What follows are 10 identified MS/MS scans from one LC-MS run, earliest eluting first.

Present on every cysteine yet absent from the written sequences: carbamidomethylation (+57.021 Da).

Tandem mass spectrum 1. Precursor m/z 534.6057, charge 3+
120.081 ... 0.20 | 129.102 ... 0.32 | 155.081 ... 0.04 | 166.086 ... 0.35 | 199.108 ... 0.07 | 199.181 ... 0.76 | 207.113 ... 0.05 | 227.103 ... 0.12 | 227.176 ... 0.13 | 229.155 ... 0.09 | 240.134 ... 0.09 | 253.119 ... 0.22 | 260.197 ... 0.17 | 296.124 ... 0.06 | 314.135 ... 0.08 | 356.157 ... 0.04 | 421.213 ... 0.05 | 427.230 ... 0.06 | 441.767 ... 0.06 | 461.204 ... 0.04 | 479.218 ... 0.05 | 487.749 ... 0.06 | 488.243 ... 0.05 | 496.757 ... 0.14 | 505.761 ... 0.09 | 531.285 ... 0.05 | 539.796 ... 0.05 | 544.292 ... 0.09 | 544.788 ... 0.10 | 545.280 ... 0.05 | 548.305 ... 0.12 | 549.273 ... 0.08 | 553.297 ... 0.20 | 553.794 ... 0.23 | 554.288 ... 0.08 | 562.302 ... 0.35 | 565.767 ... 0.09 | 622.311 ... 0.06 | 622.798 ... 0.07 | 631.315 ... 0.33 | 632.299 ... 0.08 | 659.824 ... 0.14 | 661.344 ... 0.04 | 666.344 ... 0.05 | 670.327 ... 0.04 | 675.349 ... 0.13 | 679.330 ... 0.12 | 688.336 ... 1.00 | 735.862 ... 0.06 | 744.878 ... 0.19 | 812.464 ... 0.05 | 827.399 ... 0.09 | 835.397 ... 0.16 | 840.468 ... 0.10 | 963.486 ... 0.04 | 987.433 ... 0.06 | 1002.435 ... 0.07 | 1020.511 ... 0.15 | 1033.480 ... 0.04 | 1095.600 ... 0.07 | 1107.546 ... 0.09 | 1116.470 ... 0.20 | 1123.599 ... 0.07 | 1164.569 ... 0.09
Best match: QARKGGHSSTLPESF, 0.90
Mods: none
Molecular formula: C68H108N22O23
Calculated mass: 1600.7958 Da
Peak labels: 166.086 = y1, 253.119 = y2, 479.218 = y4, 505.761 = b10^2+, 1123.599 = b11, 562.302 = b11^2+, 675.349 = b13^2+, 461.204 = y4-18, 496.757 = b10-18^2+, 553.297 = b11-18^2+, 553.794 = b11-17^2+, 666.344 = b13-18^2+, 1095.600 = a11, 296.124 = internal PES-18, 314.135 = internal PES, 120.081 = imm(F)
Probable second peptide in the scan: IIGGPGSGKGTQCEKL [z=3] - 227.176 = b2, 260.197 = y2, 549.273 = y4, 835.397 = y7, 1020.511 = y9, 1107.546 = y10, 1164.569 = y11

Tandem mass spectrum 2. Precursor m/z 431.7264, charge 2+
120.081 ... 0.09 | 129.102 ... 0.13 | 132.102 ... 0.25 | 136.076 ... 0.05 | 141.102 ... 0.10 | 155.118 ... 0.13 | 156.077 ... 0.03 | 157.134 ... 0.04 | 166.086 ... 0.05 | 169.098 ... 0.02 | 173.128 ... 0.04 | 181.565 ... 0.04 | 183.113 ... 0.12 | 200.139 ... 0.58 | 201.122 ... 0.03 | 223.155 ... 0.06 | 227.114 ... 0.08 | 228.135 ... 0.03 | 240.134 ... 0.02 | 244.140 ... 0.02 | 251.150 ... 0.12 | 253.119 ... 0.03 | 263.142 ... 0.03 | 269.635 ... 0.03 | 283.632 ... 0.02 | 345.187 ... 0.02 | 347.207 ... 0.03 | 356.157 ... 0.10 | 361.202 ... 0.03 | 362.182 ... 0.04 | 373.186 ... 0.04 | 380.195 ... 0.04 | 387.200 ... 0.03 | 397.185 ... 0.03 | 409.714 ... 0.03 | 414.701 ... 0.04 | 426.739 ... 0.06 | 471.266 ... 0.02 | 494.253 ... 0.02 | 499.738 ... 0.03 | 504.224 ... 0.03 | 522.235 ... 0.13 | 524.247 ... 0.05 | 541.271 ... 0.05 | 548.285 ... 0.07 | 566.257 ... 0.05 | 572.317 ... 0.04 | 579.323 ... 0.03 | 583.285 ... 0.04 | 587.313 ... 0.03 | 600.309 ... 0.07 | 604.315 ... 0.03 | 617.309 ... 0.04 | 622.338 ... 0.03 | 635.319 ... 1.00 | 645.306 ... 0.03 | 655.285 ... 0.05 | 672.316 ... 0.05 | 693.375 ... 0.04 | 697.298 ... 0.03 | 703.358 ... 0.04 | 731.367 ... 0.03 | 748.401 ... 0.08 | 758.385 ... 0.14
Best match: NISREML, 0.99
Mods: none
Molecular formula: C35H63N11O12S
Calculated mass: 861.4378 Da
Peak labels: 132.102 = y1, 263.142 = y2, 548.285 = y4, 635.319 = y5, 748.401 = y6, 228.135 = b2, 471.266 = b4, 600.309 = b5, 617.309 = y5-18, 583.285 = b5-17, 200.139 = a2, 572.317 = a5, 173.128 = internal IS-28, 183.113 = internal IS-18, 201.122 = internal IS, 244.140 = internal SR, 373.186 = internal SRE, 504.224 = internal SREM

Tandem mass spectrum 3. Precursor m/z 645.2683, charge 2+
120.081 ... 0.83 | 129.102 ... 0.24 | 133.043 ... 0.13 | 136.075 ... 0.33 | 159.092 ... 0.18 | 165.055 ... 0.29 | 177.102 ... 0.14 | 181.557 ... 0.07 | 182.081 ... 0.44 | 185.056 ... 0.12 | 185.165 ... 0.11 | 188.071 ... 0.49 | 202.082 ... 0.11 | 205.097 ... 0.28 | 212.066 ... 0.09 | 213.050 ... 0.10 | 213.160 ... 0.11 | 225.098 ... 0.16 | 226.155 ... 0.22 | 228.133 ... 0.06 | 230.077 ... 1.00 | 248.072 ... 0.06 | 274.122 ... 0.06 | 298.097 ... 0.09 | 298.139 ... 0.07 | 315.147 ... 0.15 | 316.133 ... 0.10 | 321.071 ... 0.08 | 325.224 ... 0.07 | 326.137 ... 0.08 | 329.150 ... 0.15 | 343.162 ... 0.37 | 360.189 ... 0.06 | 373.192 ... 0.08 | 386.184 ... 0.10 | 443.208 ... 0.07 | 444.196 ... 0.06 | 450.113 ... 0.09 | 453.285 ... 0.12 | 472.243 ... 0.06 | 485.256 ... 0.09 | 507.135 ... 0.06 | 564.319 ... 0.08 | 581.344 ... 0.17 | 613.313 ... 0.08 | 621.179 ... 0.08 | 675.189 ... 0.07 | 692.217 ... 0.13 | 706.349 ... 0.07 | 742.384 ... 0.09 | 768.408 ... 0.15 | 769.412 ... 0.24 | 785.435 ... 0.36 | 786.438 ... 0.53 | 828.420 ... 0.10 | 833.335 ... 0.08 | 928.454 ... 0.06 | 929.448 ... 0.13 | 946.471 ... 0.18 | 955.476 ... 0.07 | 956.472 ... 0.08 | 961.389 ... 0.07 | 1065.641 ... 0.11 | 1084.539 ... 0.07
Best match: VICCEGNAGFY, 0.99
Mods: only the fixed ones
Molecular formula: C55H80N14O18S2
Calculated mass: 1288.5216 Da
Peak labels: 182.081 = y1, 329.150 = y2, 213.160 = b2, 373.192 = b3, 833.335 = b7, 961.389 = b9, 185.165 = a2, 450.113 = internal CCE, 507.135 = internal CCEG, 120.081 = imm(F), 133.043 = imm(C(cam)), 136.075 = imm(Y)

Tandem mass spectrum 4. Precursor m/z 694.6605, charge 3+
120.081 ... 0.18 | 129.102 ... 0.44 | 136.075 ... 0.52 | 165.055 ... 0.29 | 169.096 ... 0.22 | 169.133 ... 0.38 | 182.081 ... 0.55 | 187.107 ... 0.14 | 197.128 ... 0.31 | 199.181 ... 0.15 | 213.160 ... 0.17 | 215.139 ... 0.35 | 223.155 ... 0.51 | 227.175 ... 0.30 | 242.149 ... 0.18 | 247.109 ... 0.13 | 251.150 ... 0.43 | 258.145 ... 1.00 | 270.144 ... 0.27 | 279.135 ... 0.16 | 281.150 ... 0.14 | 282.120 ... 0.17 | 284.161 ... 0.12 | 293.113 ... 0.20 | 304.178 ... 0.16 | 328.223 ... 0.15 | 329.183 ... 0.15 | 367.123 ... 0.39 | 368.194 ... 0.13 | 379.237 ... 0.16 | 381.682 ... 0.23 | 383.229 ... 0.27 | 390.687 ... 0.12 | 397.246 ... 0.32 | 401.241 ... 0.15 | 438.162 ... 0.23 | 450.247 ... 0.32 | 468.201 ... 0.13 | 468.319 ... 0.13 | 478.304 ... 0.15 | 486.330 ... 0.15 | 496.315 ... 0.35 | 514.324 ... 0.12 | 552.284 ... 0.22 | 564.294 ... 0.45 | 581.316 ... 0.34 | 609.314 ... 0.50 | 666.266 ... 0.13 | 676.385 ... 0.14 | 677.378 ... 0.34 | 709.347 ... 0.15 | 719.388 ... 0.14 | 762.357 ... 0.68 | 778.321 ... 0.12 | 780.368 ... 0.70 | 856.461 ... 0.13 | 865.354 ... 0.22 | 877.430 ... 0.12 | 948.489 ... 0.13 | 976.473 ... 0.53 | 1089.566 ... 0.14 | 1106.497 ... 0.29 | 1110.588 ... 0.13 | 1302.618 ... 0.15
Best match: HIAQNESPVLQSGHWSEY, 0.99
Mods: none
Molecular formula: C92H132N26O30
Calculated mass: 2080.9603 Da
Peak labels: 182.081 = y1, 778.321 = y6, 865.354 = y7, 1106.497 = y9, 1302.618 = y11, 251.150 = b2, 450.247 = b4, 564.294 = b5, 780.368 = b7, 390.687 = b7^2+, 877.430 = b8, 976.473 = b9, 1089.566 = b10, 609.314 = b11^2+, 293.113 = y2-18, 304.178 = b3-18, 762.357 = b7-18, 381.682 = b7-18^2+, 223.155 = a2, 948.489 = a9, 169.133 = internal PV-28, 197.128 = internal PV, 213.160 = internal VL, 242.149 = internal LQ, 282.120 = internal SGH, 284.161 = internal SPV, 329.183 = internal LQS, 397.246 = internal SPVL, 468.201 = internal SGHW, 136.075 = imm(Y)

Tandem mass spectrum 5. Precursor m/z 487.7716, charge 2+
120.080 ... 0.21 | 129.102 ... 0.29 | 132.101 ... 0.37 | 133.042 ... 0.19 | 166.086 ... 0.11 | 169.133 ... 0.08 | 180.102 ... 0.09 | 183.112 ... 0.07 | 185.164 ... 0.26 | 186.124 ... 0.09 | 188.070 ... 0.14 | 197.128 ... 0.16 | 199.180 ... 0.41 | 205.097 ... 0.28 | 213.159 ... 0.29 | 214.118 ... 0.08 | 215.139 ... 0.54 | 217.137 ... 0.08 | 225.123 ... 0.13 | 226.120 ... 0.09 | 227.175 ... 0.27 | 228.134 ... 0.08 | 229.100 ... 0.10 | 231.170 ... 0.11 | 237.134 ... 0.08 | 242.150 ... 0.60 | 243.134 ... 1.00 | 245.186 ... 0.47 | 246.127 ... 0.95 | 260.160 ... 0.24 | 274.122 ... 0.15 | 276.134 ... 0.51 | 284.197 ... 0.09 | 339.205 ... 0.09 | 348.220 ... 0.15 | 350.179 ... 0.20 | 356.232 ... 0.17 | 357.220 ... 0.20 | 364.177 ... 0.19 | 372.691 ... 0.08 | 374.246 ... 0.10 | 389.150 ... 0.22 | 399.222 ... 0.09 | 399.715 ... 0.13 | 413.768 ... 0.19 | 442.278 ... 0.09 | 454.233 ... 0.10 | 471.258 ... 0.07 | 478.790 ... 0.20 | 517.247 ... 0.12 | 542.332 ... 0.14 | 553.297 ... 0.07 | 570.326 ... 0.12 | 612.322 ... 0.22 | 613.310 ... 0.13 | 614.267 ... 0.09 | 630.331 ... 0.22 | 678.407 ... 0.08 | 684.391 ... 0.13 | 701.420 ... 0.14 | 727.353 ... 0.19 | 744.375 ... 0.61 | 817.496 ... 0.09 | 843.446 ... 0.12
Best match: CLDKINVL, 0.99
Mods: only the fixed ones
Molecular formula: C42H75N11O13S
Calculated mass: 973.5267 Da
Peak labels: 132.101 = y1, 231.170 = y2, 701.420 = y6, 274.122 = b2, 389.150 = b3, 517.247 = b4, 630.331 = b5, 744.375 = b6, 372.691 = b6^2+, 843.446 = b7, 213.159 = y2-18, 684.391 = y6-17, 612.322 = b5-18, 613.310 = b5-17, 727.353 = b6-17, 364.177 = b6-17^2+, 133.042 = a1, 246.127 = a2, 356.232 = internal KIN, 471.258 = internal DKIN

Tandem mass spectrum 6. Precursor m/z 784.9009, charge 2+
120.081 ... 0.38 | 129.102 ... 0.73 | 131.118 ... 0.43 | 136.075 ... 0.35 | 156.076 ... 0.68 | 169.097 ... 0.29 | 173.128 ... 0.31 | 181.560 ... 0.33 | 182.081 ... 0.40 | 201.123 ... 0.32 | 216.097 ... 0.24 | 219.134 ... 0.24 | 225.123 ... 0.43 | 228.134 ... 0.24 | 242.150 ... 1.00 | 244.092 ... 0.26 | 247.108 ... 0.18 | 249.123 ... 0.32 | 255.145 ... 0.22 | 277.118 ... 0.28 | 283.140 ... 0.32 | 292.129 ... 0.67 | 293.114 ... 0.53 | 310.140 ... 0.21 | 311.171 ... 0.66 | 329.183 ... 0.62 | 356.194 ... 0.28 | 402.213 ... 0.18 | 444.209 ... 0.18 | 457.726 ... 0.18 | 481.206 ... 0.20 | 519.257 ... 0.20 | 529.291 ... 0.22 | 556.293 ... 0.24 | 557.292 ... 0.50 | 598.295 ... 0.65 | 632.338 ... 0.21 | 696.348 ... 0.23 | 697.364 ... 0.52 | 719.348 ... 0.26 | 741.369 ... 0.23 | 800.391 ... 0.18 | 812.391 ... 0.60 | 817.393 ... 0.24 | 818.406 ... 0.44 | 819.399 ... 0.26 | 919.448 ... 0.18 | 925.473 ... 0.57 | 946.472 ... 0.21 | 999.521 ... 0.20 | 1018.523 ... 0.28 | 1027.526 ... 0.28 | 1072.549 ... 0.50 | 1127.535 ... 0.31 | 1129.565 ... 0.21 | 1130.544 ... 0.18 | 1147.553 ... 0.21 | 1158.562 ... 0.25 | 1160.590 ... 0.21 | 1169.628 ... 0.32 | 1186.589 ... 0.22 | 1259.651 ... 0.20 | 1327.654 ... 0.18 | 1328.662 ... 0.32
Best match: LQSIGEGFKEAVQY, 0.90
Mods: none
Molecular formula: C71H109N17O23
Calculated mass: 1567.7882 Da
Peak labels: 182.081 = y1, 310.140 = y2, 1127.535 = y10, 1327.654 = y12, 242.150 = b2, 329.183 = b3, 1160.590 = b11, 1259.651 = b12, 292.129 = y2-18, 293.114 = y2-17, 719.348 = y13-18^2+, 225.123 = b2-17, 311.171 = b3-18, 244.092 = internal GEG, 120.081 = imm(F), 136.075 = imm(Y)

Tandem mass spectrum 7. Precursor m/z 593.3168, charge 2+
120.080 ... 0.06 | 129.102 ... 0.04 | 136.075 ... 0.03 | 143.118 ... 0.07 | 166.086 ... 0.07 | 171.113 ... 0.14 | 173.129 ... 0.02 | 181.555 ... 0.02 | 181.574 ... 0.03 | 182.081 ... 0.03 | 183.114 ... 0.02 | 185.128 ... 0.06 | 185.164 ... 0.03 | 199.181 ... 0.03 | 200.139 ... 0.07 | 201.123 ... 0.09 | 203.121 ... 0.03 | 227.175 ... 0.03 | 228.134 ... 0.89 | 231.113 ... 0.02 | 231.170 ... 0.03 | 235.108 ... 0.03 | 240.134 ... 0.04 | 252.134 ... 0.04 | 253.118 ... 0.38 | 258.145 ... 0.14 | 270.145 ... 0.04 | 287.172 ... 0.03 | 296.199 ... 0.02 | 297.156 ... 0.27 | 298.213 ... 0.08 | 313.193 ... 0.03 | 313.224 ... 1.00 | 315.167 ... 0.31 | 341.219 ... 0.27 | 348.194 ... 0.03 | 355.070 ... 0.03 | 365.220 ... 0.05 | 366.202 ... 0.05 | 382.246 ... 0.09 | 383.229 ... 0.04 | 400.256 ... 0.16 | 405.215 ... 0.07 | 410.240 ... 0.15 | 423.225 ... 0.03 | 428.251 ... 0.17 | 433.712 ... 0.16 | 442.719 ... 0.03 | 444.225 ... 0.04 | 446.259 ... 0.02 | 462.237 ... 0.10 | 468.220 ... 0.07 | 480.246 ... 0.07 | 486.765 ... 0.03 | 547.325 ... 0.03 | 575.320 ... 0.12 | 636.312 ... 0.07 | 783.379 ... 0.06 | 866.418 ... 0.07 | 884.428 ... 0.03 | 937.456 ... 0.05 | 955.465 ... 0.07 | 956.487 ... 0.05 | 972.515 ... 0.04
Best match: SAHATPAFTAVL, 0.90
Mods: none
Molecular formula: C54H84N14O16
Calculated mass: 1184.6190 Da
Peak labels: 231.170 = y2, 468.220 = b5, 636.312 = b7, 783.379 = b8, 884.428 = b9, 442.719 = b9^2+, 955.465 = b10, 866.418 = b9-18, 433.712 = b9-18^2+, 937.456 = b10-18, 120.080 = imm(F)

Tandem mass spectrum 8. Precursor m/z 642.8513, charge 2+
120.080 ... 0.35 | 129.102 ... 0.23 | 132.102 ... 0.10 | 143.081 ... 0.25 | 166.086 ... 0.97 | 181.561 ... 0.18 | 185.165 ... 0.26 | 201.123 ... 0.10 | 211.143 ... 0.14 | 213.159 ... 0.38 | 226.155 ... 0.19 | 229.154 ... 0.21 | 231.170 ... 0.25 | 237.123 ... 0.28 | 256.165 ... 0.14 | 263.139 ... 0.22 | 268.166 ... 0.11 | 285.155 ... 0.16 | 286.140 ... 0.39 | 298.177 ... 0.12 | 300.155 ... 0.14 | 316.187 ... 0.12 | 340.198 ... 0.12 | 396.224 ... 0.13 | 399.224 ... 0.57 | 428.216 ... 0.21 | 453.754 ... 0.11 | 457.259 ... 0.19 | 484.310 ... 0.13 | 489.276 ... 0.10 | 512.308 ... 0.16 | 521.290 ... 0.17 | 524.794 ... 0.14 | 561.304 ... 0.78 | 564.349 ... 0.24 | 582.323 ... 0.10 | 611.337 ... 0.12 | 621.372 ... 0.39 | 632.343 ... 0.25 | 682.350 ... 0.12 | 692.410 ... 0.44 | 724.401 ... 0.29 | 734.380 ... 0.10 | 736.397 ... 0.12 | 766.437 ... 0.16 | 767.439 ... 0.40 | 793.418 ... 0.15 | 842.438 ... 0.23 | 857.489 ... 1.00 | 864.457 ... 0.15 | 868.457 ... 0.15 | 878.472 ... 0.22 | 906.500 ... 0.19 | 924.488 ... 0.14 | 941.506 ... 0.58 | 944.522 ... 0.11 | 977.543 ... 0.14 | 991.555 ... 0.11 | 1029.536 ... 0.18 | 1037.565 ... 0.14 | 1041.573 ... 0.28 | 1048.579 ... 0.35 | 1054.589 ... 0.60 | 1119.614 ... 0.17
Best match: AALGDPKAPGLGAF, 0.99
Mods: none
Molecular formula: C59H93N15O17
Calculated mass: 1283.6874 Da
Peak labels: 166.086 = y1, 237.123 = y2, 561.304 = y6, 632.343 = y7, 857.489 = y9, 1029.536 = y11, 143.081 = b2, 256.165 = b3, 428.216 = b5, 724.401 = b8, 878.472 = b10, 991.555 = b11, 1048.579 = b12, 524.794 = b12^2+, 1119.614 = b13, 268.166 = internal PGL, 286.140 = internal LGD, 396.224 = internal PGLGA, 564.349 = internal PKAPGL, 120.080 = imm(F)

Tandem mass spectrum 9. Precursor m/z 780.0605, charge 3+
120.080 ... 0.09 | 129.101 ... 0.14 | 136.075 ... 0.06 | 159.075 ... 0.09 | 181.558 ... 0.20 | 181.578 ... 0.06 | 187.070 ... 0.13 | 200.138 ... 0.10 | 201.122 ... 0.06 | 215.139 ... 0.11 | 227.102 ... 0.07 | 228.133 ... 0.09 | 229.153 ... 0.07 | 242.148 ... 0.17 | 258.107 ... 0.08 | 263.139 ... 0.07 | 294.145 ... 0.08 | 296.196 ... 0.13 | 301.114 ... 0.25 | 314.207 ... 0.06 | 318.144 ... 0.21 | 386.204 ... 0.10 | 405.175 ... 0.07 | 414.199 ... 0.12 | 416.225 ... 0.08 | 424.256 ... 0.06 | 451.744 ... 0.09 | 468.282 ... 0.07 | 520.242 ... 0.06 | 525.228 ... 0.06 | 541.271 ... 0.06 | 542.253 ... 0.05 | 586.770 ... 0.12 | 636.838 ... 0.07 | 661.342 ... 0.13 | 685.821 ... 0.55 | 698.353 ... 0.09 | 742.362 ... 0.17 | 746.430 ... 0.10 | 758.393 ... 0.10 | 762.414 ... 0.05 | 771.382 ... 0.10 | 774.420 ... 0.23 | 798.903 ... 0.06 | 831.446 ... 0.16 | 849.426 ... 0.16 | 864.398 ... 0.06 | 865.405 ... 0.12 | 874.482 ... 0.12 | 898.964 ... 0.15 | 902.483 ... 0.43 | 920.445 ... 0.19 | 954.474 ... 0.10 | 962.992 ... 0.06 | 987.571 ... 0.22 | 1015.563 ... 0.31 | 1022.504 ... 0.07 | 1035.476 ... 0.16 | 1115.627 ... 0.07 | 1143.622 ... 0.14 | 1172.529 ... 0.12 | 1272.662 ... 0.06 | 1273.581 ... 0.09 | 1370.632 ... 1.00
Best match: GENLQVTLIPTHDTEVTREW, 0.99
Mods: none
Molecular formula: C102H160N28O35
Calculated mass: 2337.1601 Da
Peak labels: 920.445 = y7, 1035.476 = y8, 1172.529 = y9, 586.770 = y9^2+, 1273.581 = y10, 1370.632 = y11, 685.821 = y11^2+, 798.903 = y13^2+, 849.426 = y14^2+, 898.964 = y15^2+, 962.992 = y16^2+, 187.070 = b2, 301.114 = b3, 414.199 = b4, 542.253 = b5, 954.474 = y16-17^2+, 525.228 = b5-17, 159.075 = a2, 386.204 = a4, 200.138 = internal NL-28, 201.122 = internal VT, 215.139 = internal TL, 228.133 = internal NL, 242.148 = internal LQ, 296.196 = internal VTL-18, 314.207 = internal VTL

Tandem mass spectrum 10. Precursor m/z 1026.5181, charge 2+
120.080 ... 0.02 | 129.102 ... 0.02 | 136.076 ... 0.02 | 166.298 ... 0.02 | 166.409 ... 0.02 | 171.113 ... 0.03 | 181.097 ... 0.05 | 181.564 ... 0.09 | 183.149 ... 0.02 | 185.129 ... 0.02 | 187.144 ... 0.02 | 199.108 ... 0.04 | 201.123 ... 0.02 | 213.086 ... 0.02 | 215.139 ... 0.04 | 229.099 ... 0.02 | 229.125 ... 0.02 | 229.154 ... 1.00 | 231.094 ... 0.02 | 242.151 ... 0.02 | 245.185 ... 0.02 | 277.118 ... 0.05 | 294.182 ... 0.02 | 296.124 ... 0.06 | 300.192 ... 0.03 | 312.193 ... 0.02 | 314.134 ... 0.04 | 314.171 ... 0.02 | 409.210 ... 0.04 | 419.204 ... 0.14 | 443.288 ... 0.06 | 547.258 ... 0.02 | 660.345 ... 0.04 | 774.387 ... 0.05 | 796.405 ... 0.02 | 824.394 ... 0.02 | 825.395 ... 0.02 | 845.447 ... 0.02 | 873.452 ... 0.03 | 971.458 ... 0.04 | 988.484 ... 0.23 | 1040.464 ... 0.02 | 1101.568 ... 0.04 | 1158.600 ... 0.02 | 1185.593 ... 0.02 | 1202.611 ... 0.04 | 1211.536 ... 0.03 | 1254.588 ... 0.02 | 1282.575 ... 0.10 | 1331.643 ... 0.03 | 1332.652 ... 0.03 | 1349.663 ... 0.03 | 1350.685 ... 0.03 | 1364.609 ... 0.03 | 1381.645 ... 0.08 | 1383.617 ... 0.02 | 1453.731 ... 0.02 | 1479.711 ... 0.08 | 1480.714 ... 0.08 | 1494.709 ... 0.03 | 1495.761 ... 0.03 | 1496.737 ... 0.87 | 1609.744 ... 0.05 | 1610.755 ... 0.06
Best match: LAELMEHSENGAVIDPTLL, 0.90
Mods: none
Molecular formula: C89H146N22O31S
Calculated mass: 2051.0245 Da
Peak labels: 245.185 = y2, 443.288 = y4, 185.129 = b2, 314.171 = b3, 824.394 = b7, 1040.464 = b9, 1211.536 = b11, 1282.575 = b12, 1381.645 = b13, 1494.709 = b14, 1609.744 = b15, 1364.609 = b13-17, 796.405 = a7, 1610.755 = b15 isotope

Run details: The sample was prepared from Homo sapiens. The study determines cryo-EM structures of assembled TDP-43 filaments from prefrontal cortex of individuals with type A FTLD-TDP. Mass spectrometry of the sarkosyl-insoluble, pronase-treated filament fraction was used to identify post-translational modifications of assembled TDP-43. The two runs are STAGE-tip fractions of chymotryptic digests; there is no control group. The protein sample was treated with chymotrypsin for digestion. Which instrument and fragmentation? Orbitrap Eclipse and HCD.